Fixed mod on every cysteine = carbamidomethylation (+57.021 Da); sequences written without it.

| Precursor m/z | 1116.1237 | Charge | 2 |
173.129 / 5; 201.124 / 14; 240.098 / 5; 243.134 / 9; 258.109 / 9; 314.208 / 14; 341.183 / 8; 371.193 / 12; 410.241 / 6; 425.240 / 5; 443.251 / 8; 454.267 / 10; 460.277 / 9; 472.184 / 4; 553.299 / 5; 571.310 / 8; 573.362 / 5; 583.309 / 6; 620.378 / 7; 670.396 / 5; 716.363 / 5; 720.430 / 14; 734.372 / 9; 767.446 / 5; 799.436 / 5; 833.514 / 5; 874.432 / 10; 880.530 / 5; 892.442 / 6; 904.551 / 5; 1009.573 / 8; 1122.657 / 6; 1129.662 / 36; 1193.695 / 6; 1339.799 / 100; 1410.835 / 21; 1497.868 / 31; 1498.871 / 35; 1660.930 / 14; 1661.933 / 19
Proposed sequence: SLIEQYSAPLPQAIFLELAK
Estimated confidence: 99%
Error: +3.6 ppm | Matched intensity: 87% | Backbone bonds with an ion: 13 of 19 | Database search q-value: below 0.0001 | Neutral mass: 2230.233 Da
Annotated peaks: y12 (1339.80), y10 (1129.66), y14 isotope (1498.87), y14 (1497.87), y13 (1410.84), y15 isotope (1661.93), y15 (1660.93), y6 (720.43), b2 (201.12), b3 (314.21), int IEQ (371.19), b8-H2O (874.43), b6 (734.37), int IE (243.13), int EQ (258.11), y4 (460.28), b5 (571.31), b4 (443.25), int PLPQAI (620.38), int LPQA (410.24), b8 (892.44), y5 (573.36), a2 (173.13), int EQ-H2O (240.10), b5-H2O (553.30), int PQAIFL (670.40), y7 (833.51), b6-H2O (716.36), b4-H2O (425.24), y8 (904.55)

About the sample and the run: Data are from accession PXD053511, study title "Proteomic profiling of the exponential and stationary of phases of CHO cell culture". The sample was obtained from Cricetulus griseus. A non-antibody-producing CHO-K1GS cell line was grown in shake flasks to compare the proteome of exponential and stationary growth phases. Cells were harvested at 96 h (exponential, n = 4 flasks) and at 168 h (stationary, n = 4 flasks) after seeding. Sample details: strain: CHO-K1GS (non-antibody producing); material: cell pellet; medium: CD FortiCHO with 4 mM L-glutamine; treatment: cycloheximide before harvest; dose: 100 µg/ml for 5 min; time: 96 h (exponential phase). Digestion: trypsin. Spectra from Orbitrap Eclipse, fragmentation method HCD.